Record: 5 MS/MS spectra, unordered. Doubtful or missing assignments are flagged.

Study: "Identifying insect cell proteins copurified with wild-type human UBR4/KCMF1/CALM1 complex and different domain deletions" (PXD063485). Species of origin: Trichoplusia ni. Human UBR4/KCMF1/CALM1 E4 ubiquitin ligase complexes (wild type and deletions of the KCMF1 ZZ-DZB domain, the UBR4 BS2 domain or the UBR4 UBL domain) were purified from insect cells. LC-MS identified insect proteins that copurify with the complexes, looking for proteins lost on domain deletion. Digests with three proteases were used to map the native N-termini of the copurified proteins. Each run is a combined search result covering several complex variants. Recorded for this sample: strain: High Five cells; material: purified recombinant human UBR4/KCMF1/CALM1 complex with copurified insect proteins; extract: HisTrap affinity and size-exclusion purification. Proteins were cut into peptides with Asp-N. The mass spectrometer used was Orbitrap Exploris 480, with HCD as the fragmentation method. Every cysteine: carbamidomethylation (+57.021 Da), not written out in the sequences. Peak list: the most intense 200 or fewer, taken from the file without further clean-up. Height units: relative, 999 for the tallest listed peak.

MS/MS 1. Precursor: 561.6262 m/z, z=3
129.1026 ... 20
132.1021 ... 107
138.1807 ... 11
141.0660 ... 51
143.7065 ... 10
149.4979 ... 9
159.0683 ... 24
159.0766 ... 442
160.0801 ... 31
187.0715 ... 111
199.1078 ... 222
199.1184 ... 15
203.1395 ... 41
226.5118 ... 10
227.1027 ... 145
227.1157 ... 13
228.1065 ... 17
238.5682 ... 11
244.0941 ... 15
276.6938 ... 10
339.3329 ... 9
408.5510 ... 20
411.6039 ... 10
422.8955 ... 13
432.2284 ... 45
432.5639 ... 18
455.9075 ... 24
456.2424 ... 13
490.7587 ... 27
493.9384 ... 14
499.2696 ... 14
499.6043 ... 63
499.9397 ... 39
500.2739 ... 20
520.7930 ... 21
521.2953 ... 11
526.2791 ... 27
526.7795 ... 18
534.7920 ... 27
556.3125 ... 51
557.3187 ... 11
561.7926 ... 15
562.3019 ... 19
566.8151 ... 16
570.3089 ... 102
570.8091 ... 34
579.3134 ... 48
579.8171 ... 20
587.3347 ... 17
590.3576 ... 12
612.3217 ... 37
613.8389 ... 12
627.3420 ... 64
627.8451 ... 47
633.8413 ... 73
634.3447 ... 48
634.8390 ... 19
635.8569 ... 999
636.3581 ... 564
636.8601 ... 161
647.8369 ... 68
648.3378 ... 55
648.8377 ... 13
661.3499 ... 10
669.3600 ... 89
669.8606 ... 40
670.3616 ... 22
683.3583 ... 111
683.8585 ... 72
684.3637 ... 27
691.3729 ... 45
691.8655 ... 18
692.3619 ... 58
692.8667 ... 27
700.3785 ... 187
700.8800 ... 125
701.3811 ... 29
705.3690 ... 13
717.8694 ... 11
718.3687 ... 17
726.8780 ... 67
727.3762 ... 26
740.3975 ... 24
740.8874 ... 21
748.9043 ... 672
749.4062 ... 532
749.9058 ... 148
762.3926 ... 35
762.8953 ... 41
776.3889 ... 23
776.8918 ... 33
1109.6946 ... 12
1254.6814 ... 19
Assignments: 132.10 [y1] | 159.08 [a2] | 160.08 [a2 M+1] | 187.07 [b2] | 199.11 [int PE-CO] | 203.14 [y2] | 227.10 [int PE] | 228.11 [int PE M+1] | 499.60 [y14^3+] | 499.94 [y14^3+ M+1] | 500.27 [y14^3+ M+2] | 587.33 [y11^2+] | 627.34 [y12-NH3^2+] | 627.85 [y12-NH3^2+ M+1] | 635.86 [y12^2+] | 636.36 [y12^2+ M+1] | 636.86 [y12^2+ M+2] | 691.37 [y13-H2O^2+] | 691.87 [y13-NH3^2+] | 700.38 [y13^2+] | 700.88 [y13^2+ M+1] | 701.38 [y13^2+ M+2] | 740.40 [y14-NH3^2+] | 748.90 [y14^2+] | 749.41 [y14^2+ M+1] | 749.91 [y14^2+ M+2] | 762.39 [y7] | 776.39 [b15^2+] | 776.89 [b15^2+ M+1]
Proposed sequence: DAPEPGVRVRTACAAL, 0.90
Residues whose order the peaks leave open: D1-A2, G6-V9, R10-A14

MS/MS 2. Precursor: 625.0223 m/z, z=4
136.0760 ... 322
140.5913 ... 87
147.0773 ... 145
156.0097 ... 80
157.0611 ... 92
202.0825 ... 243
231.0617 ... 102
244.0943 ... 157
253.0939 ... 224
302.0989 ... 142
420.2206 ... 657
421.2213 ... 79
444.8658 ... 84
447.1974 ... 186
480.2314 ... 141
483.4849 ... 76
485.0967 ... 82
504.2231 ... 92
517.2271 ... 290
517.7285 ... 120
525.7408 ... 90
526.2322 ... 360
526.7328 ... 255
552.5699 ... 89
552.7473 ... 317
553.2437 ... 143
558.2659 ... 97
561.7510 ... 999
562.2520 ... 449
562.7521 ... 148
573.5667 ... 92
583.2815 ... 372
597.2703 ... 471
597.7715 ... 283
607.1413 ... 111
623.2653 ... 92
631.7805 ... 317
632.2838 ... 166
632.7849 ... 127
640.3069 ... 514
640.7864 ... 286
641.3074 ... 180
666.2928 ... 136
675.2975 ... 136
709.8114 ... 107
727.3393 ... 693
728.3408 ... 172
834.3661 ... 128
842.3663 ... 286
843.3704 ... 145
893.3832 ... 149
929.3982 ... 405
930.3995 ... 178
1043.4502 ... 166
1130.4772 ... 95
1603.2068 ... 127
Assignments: 136.08 [immonium Y] | 202.08 [int NS] | 253.09 [b2] | 420.22 [y4] | 421.22 [y4 M+1] | 447.20 [b8^2+] | 480.23 [b4] | 517.23 [b10-H2O^2+] | 517.73 [b10-H2O^2+ M+1] | 526.23 [b10^2+] | 526.73 [b10^2+ M+1] | 552.57 [b17^3+] | 552.75 [b11-H2O^2+] | 553.24 [b11-H2O^2+ M+1] | 561.75 [b11^2+] | 562.25 [b11^2+ M+1] | 562.75 [b11^2+ M+2] | 583.28 [y5] | 597.27 [b12^2+] | 597.77 [b12^2+ M+1] | 631.78 [b13-H2O^2+] | 632.28 [b13-H2O^2+ M+1] | 632.78 [b13-H2O^2+ M+2] | 640.31 [y6] | 640.79 [b13^2+] | 641.31 [y6 M+1] | 675.30 [b14-H2O^2+] | 727.34 [y7] | 728.34 [y7 M+1] | 842.37 [y8] | 843.37 [y8 M+1] | 893.38 [b8] | 929.40 [y9] | 930.40 [y9 M+1] | 1043.45 [y10] | 1130.48 [y11]
Proposed sequence: DHARPNSN[+0.9840]GTAASSSNSDSGYGSTR, 0.90 or DHARPN[+0.9840]SNGTAASSSNSDSGYGSTR, 0.10
From protein: Forkhead box protein K1 (LOC113508737, A0A7E5X527)
Location: 211-235
Taxon: Trichoplusia ni
Residues whose order the peaks leave open: D1-H2, A3-R4, P5-N8, G9-T10, G22-R25

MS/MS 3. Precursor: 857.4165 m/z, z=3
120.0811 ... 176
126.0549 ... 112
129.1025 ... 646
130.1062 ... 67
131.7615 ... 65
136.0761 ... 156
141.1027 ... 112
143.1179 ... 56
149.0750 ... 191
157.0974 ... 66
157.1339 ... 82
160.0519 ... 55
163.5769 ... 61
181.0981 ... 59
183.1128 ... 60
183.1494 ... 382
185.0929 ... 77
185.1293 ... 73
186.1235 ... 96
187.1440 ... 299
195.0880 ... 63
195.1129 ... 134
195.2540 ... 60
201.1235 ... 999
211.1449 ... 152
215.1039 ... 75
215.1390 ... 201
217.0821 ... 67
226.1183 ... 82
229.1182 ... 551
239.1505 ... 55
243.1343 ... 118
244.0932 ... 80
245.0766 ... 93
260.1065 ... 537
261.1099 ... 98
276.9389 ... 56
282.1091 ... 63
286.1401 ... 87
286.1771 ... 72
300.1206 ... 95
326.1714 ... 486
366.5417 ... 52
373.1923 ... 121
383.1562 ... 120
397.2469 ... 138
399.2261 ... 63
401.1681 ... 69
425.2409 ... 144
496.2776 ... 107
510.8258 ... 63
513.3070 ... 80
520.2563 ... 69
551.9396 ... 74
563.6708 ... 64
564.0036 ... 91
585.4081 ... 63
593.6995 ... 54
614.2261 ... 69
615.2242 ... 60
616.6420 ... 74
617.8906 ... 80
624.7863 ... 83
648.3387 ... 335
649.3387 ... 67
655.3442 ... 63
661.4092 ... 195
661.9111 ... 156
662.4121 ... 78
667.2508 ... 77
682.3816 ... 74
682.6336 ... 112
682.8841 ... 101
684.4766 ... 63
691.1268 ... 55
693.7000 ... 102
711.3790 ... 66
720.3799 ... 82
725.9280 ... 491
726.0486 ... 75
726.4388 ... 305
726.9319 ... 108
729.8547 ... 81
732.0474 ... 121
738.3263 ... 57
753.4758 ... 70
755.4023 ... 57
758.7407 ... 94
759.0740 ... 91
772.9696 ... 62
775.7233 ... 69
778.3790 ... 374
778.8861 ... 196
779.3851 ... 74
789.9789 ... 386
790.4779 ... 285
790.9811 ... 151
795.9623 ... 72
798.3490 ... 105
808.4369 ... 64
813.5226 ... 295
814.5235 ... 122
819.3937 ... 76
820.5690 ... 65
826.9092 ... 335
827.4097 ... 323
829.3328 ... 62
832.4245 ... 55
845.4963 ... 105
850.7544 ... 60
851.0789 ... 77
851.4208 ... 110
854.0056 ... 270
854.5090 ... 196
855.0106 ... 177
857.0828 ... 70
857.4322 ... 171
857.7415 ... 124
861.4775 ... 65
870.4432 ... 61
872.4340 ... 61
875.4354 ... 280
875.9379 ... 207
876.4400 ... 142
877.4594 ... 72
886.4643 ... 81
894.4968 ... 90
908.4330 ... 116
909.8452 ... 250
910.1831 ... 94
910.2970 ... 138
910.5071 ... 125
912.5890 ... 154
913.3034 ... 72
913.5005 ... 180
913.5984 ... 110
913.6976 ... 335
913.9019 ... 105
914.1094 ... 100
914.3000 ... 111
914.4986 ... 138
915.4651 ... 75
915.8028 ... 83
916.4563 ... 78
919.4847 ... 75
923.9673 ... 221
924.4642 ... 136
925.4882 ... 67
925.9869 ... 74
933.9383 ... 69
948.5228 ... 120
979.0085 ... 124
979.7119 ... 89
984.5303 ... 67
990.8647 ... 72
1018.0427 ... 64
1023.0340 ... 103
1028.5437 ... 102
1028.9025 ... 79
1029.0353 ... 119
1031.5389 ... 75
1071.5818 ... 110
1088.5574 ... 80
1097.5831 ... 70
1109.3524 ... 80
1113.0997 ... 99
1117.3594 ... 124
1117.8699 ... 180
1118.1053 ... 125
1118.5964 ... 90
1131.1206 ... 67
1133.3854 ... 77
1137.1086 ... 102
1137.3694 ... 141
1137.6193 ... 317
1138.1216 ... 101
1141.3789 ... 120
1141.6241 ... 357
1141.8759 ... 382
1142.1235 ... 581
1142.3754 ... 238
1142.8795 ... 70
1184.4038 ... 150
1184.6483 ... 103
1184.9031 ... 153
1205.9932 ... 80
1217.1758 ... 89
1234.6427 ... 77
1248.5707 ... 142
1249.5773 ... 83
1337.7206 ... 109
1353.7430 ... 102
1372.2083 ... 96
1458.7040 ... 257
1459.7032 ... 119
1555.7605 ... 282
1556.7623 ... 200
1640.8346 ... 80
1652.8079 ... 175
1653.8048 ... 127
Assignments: 217.08 [a2] | 245.08 [b2] | 585.41 [y5] | 614.23 [b5] | 615.22 [b5 M+1] | 667.25 [b6-H2O] | 684.48 [y6] | 711.38 [y13-H2O^2+] | 720.38 [y13^2+] | 798.35 [b7] | 813.52 [y7] | 814.52 [y7 M+1] | 850.75 [p-H2O^3+] | 912.59 [y8] | 913.60 [y8 M+1] | 1028.54 [y19^2+] | 1088.56 [y20-NH3^2+]
Proposed sequence: DEMHTALMEASMDGHVEVARLLL as its M+2 isotope, 0.70

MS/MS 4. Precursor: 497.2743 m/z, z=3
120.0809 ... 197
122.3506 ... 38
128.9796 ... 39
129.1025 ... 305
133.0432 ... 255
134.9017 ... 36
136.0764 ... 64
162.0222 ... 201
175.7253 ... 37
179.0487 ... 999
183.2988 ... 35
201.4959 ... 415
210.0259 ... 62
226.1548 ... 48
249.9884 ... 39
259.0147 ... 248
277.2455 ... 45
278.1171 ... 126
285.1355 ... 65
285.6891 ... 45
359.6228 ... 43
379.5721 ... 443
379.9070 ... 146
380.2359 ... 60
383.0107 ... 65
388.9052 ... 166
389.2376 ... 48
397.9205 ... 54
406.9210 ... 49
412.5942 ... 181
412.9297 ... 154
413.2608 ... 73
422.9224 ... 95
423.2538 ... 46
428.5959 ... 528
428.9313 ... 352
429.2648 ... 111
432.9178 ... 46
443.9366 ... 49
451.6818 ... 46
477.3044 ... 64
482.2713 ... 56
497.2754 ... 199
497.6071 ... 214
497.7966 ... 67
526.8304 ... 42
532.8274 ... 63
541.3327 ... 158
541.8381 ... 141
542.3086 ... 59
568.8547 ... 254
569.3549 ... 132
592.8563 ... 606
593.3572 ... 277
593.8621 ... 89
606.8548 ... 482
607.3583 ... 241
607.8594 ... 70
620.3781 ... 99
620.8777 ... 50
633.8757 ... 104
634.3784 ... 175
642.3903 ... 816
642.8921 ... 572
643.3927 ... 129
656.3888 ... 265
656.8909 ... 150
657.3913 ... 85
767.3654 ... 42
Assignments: 133.04 [immonium C(cam)] | 179.05 [y1] | 278.12 [y2] | 413.26 [int RKQ] | 477.30 [b8^2+] | 497.28 [p^3+] | 497.61 [p^3+ M+1] | 541.33 [b9^2+] | 541.84 [b9^2+ M+1] | 606.85 [b10^2+] | 607.36 [b10^2+ M+1] | 607.86 [b10^2+ M+2] | 656.39 [b11^2+] | 656.89 [b11^2+ M+1] | 657.39 [b11^2+ M+2]
Proposed sequence: TNRLLARKQMVC, 0.90
From protein: 40S ribosomal protein S24 (LOC113494829, A0A7E5VLP1)
Location: 15-26
Taxon: Trichoplusia ni
Residues whose order the peaks leave open: T1-K8

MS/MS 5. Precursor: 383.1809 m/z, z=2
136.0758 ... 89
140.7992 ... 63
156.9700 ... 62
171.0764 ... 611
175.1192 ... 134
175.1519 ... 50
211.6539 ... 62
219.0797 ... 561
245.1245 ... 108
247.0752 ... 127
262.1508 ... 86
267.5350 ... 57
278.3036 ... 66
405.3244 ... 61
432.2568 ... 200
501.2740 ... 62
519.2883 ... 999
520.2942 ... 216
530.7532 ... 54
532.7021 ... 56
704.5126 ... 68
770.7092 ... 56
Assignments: 175.12 [y1] | 219.08 [a2] | 245.12 [y2-NH3] | 247.08 [b2] | 262.15 [y2] | 432.26 [y4] | 501.27 [y5-H2O] | 519.29 [y5] | 520.29 [y5 M+1]
Proposed sequence: DMSGLSR, 0.99
From protein: Ankyrin repeat domain-containing protein 17 isoform X1 (LOC113496677, A0A7E5VUF2)
Location: 2334-2340
Taxon: Trichoplusia ni
Residues whose order the peaks leave open: D1-M2, G4-L5